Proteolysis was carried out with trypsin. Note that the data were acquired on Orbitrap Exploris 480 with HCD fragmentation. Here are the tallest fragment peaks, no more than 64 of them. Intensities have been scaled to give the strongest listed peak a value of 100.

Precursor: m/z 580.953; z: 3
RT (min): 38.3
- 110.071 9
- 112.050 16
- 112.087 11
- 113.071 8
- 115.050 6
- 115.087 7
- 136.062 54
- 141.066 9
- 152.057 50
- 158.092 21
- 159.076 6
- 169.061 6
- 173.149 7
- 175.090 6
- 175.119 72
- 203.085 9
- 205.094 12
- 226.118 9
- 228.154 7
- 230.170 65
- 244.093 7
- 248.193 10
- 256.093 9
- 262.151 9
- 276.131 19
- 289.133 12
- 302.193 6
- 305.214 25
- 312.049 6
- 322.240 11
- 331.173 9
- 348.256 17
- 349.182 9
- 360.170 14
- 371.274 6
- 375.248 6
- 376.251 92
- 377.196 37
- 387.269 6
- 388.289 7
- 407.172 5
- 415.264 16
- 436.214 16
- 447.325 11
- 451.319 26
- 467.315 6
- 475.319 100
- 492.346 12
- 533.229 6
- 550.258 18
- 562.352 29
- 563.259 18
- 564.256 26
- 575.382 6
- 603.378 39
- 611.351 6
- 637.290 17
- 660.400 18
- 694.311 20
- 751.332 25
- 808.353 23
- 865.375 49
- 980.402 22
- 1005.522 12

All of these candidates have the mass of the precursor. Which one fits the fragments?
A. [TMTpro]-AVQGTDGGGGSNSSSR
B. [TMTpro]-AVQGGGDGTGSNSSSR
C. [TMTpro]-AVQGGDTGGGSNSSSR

Choice A, [TMTpro]-AVQGTDGGGGSNSSSR. Tally of matched b and y ions: 15 for A, 11 for B and 13 for C.

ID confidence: confident, 99%
Peak identities:
| m/z | ion |
|---|---|
| 112.09 | imm R-NH3 |
| 115.05 | int(GG) |
| 141.07 | int(GT-H2O) |
| 158.09 | y1-NH3 |
| 159.08 | int(GT) |
| 175.12 | y1 |
| 262.15 | y2 |
| 305.21 | cleaved tag |
| 331.17 | y3-H2O |
| 348.26 | a1 |
| 349.18 | y3 |
| 376.25 | b1 |
| 436.21 | y4 |
| 447.33 | a2 |
| 475.32 | b2 |
| 533.23 | y5-NH3 |
| 550.26 | y5 |
| 575.38 | a3 |
| 603.38 | b3 |
| 637.29 | y6 |
| 660.40 | b4 |
| 694.31 | y7 |
| 751.33 | y8 |
| 808.35 | y9 |
| 865.38 | y10 |
| 980.40 | y11 |